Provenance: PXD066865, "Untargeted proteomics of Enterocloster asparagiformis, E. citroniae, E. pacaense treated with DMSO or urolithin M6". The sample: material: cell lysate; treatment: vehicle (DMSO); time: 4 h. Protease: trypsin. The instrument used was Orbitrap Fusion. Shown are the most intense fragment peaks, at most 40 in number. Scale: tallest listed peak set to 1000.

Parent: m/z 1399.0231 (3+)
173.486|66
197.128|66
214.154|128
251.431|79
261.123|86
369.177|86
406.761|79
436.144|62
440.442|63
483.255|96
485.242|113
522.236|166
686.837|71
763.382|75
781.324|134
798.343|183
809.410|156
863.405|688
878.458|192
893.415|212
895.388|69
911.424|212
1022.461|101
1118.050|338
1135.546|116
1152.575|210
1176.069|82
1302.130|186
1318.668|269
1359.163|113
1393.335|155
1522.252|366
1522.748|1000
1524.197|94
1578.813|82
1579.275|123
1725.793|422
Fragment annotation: 1725.793 is y14 | 863.405 is y14++ | 1118.050 is y19++ | 1302.130 is y23++ | 1522.252 is y27++ | 1578.813 is y28++ +I | 763.382 is b6 | 1152.575 is b9 +FEI | 485.242 is b4-NH3 | 893.415 is b7-NH3 | 1022.461 is b8-NH3 | 1135.546 is b9-NH3 | 214.154 is a2 | 1393.335 is prec-NH3+++ | 261.123 is int(PY) | 369.177 is int(PGVD) | 522.236 is int(PYFN) | 798.343 is int(PYFNFE) | 1522.748 is y27++ isotope
Best hit: QLPYFNFEIPTELPGVDPAILDPRDTYSEVSQWETK
Confidence: 60%
Measured neutral mass: 4194.047 Da